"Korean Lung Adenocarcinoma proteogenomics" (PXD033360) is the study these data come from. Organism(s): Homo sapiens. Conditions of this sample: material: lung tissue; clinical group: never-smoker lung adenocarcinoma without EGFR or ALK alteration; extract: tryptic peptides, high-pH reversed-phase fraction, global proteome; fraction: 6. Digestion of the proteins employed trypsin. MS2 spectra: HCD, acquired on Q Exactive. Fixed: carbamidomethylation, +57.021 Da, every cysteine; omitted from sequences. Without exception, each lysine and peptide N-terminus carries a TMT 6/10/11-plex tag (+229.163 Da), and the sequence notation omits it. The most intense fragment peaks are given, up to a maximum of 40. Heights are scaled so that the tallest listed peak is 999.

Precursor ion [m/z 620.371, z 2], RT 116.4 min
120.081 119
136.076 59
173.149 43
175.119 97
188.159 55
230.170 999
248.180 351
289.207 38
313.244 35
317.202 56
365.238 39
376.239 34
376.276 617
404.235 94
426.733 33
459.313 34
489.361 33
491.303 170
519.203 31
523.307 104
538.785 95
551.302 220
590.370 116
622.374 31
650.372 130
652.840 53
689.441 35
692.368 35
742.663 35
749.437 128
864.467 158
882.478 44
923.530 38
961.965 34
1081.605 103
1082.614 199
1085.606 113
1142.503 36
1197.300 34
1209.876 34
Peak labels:
376.276 y(1)
491.303 y(2)
590.370 y(3)
689.441 y(4)
317.202 b(1)
404.235 b(2)
551.302 b(3)
650.372 b(4)
749.437 b(5)
864.467 b(6)
289.207 a(1)
376.239 a(2)
523.307 a(3)
622.374 a(4)
120.081 F immonium
230.170 tag ion
Best hit: SSFVVDK [almost certain]
Modified residues: only the fixed ones
Elemental formula: C51[13C]8H96N10[15N]2O16
Explained intensity: 65%
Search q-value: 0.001
Source protein: Probable ATP-dependent RNA helicase DDX60 (DDX60, Q8IY21)
Cleavage: one end was not made by the enzyme